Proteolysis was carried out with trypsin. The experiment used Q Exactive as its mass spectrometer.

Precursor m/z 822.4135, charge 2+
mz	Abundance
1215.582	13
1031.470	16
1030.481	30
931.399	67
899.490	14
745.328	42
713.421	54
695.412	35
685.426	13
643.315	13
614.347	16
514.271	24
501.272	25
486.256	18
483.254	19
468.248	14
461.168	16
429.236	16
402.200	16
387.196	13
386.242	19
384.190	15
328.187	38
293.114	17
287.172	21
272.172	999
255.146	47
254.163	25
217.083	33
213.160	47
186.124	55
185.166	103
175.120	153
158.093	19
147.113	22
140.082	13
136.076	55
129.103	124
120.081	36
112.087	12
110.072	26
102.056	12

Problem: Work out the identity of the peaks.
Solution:
  112.087 Imm-R-NH3
  158.093 y1-NH3
  175.120 y1
  185.166 a2
  186.124 internal GK
  213.160 b2
  217.083 internal DT
  254.163 y2-H2O
  255.146 y2-NH3
  272.172 y2
  287.172 internal TGK
  328.187 b3
  386.242 internal TGKV
  387.196 y3
  402.200 internal DTGK
  429.236 b4
  468.248 b5-H2O
  486.256 b5
  614.347 b6
  685.426 a7
  695.412 b7-H2O
  713.421 b7
  745.328 y6
  899.490 b8
  931.399 y7
  1030.481 y8
  1215.582 y10

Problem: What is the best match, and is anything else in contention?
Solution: LVDTGKVWGWDDPR, probability 0.99

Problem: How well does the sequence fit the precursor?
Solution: The m/z calculates to 822.4125, so the error is +1.3 ppm.

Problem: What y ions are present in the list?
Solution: y1, y2, y3, y6, y7, y8 and y10.

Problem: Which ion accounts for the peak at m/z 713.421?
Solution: m/z 713.421 is identified as b7, representing the first 7 residues (LVDTGKV), charge 1+.